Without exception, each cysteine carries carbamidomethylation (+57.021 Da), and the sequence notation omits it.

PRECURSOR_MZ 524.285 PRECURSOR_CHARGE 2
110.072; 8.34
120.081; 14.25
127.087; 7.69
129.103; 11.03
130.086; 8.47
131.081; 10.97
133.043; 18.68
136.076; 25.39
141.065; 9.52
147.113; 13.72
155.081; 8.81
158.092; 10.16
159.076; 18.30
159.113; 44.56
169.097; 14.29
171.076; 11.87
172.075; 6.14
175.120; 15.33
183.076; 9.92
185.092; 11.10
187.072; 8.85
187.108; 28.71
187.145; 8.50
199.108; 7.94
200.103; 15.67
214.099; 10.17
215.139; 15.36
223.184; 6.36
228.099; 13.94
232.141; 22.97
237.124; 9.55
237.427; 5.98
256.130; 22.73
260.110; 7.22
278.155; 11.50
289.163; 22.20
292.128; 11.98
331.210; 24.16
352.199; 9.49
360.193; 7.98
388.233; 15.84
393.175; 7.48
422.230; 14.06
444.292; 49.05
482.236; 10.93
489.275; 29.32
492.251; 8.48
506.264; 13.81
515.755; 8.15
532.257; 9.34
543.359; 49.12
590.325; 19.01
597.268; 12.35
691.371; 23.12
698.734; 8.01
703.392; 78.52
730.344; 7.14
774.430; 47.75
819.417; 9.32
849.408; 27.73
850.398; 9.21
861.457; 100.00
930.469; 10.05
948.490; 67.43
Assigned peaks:
175.120: y1
232.141: y2
331.210: y3
444.292: y4
543.359: y5
703.392: y6
352.199: y6++
774.430: y7
861.457: y8
948.490: y9
187.108: b2
158.092: y1-NH3
422.230: y8-H2O++
930.469: y9-H2O
169.097: b2-H2O
256.130: b3-H2O
159.113: a2
131.081: int. SA-CO
141.065: int. SA-H2O
159.076: int. SA
133.043: imm. C(cam)
Call: VSSACVLVGR (prob. 0.99)
Modified residues: only the fixed ones | Chemical formula: C43H78N14O14S | Calculated mass: 1046.5543 Da | Order taken from the database: none

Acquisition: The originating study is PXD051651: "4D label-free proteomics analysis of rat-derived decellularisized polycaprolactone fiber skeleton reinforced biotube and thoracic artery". In terms of species, the sample is from Rattus norvegicus. The peptides come from proteins digested with trypsin. Instrument: Orbitrap Fusion; fragmentation: HCD.